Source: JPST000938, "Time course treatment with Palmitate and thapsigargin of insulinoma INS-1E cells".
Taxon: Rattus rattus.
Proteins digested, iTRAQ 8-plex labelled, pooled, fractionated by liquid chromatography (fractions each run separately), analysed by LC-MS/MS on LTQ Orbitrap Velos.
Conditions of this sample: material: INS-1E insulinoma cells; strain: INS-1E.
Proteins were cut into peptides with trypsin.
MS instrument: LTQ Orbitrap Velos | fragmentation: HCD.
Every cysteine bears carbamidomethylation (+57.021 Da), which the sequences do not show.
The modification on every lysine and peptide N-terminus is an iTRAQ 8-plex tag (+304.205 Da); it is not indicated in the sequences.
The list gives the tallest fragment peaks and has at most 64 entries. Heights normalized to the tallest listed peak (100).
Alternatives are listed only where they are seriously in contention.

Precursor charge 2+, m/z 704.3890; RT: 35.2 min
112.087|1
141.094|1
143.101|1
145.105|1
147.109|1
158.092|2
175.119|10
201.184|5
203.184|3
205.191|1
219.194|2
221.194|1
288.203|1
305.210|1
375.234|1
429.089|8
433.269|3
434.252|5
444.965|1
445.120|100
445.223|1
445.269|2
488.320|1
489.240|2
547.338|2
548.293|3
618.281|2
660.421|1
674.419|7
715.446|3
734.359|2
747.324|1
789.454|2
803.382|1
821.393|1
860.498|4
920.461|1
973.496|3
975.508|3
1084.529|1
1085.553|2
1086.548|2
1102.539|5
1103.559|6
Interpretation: QDADSVITVR [0.99]
Modifications: only the fixed ones
Elemental formula: C52[13C]7H102N17[15N]O21
Theoretical neutral mass: 1406.7672 Da
Precursor mass error: -2.7 ppm
Cleavages seen: 8 of 9
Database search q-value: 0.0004
Source protein: Golgi resident protein GCP60 (Acbd3, Q7TNY6)
Position in protein: 386-395
Stretches of unproven order: T8-V9
Identified fragments:
112.087|1 [imm(R-NH3)]
141.094|1 [none]
143.101|1 [none]
145.105|1 [none]
147.109|1 [none]
158.092|2 [y1-NH3]
175.119|10 [y1]
201.184|5 [none]
203.184|3 [none]
205.191|1 [none]
219.194|2 [none]
221.194|1 [none]
288.203|1 [none]
305.210|1 [whole tag]
375.234|1 [y3]
429.089|8 [none]
433.269|3 [b1]
434.252|5 [none]
444.965|1 [none]
445.120|100 [none]
445.223|1 [none]
445.269|2 [none]
488.320|1 [y4]
489.240|2 [none]
547.338|2 [none]
548.293|3 [b2]
618.281|2 [none]
660.421|1 [none]
674.419|7 [y6]
715.446|3 [none]
734.359|2 [b4]
747.324|1 [none]
789.454|2 [y7]
803.382|1 [b5-H2O]
821.393|1 [b5]
860.498|4 [none]
920.461|1 [b6]
973.496|3 [none]
975.508|3 [y9]
1084.529|1 [none]
1085.553|2 [none]
1086.548|2 [none]
1102.539|5 [none]
1103.559|6 [none]